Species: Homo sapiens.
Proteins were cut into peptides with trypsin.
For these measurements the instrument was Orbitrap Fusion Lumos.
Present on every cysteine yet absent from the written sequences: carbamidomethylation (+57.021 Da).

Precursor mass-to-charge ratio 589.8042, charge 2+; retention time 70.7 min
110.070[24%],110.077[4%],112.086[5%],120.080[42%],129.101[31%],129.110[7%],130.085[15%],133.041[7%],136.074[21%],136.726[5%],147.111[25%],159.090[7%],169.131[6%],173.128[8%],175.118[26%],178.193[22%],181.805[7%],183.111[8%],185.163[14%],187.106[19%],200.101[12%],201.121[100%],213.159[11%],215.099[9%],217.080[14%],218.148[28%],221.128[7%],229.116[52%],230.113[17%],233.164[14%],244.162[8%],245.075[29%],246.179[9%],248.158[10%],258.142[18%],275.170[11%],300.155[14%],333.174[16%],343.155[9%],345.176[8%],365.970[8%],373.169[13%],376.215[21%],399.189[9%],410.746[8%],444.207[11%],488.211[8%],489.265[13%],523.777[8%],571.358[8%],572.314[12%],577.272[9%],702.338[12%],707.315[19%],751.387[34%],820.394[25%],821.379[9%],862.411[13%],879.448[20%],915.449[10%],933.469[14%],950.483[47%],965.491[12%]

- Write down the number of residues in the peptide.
  10 residues long.

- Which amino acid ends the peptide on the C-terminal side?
  Lysine, written K.

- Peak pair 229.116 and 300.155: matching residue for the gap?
  A gap of 71.039 fits alanine (A), residue mass 71.037.

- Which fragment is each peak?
  147.111 is y1+ | 246.179 is y2+ | 489.265 is y4+ | 751.387 is y6+ | 879.448 is y7+ | 950.483 is y8+ | 229.116 is b2+ | 300.155 is b3+ | 129.101 is y1-H2O+ | 130.085 is y1-NH3+ | 523.777 is y9-NH3++ | 201.121 is a2+ | 343.155 is VNE internal | 136.074 is immonium Y

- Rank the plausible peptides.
  1) DLAQYVNEVK (99%)

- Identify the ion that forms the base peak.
  Identity of m/z 201.121: a2+ - the first 2 residues (DL), charge 1+, minus CO.

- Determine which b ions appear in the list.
  b2 and b3.

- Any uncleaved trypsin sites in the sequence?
  No site was missed.